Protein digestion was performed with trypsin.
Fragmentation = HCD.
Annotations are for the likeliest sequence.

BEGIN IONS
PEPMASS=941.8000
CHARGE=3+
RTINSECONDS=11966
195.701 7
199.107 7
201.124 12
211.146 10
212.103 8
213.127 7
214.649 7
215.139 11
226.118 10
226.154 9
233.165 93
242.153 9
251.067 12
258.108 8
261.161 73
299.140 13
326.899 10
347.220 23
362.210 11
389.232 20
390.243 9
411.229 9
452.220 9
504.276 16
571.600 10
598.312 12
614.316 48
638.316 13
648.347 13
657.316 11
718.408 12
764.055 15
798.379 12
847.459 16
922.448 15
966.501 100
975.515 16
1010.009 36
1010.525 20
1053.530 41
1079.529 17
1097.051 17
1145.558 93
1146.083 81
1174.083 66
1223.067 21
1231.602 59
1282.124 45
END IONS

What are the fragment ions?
[(504.28, "y4"), (718.41, "y6 +TL"), (847.46, "y7 +E"), (975.52, "y8 +Q"), (966.50, "y16++"), (1010.01, "y17++ +S"), (1053.53, "y18++ +S"), (1097.05, "y19++ +S"), (1145.56, "y20++ +P"), (1174.08, "y21++ +G"), (1231.60, "y22++ +N(deam)"), (1282.12, "y23++ +T"), (261.16, "b2 +FL"), (362.21, "b3 +T"), (1223.07, "y22-NH3++"), (233.17, "a2"), (201.12, "int. SL"), (215.14, "int. LT"), (258.11, "int. QE")]

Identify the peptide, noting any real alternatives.
FLTN(deam)GPSSSPGQERELFQETLESLR
Posterior probability: 99%

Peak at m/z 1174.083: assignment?
m/z 1174.083 corresponds to y21++, i.e. the last 21 residues (GPSSSPGQERELFQETLESLR), charge 2+.

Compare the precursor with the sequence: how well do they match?
Calculation gives m/z 941.7980, hence an error of +2.1 ppm.